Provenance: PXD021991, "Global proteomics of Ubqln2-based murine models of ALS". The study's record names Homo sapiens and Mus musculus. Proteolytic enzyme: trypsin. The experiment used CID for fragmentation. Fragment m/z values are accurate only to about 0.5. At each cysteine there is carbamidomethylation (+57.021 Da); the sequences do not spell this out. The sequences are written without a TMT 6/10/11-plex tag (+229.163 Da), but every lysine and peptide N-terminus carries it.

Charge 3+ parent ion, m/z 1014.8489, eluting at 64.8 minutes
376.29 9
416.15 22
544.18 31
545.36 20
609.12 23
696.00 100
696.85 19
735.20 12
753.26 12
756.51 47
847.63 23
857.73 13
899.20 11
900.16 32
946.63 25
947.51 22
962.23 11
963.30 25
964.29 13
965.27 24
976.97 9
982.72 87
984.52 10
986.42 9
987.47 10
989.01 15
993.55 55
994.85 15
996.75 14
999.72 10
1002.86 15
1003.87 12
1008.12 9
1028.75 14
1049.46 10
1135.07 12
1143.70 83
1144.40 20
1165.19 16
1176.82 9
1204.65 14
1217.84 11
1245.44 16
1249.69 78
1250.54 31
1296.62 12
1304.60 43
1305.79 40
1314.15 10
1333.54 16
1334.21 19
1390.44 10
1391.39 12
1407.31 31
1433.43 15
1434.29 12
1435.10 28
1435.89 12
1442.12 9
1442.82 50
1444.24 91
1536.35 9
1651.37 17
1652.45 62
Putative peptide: WQPDTEEEYEDSSGNVVNKK isolated at M+1, 0.85
Mods: only the fixed ones
Molecular formula: C124[13C]12H208N29[15N]3O46
Calculated monoisotopic mass: 3040.5234 Da
Matched intensity: 31%
Backbone bonds with an ion: 10 of 19
Identified fragments:
376.29  y1
847.63  y3
946.63  y4
609.12  y7++
696.00  y9++
753.26  y10++
1143.70  y16++
1249.69  y18++
416.15  b1
544.18  b2
756.51  b4
986.42  b6
1333.54  b19++
1028.75  y14++ or y5-NH3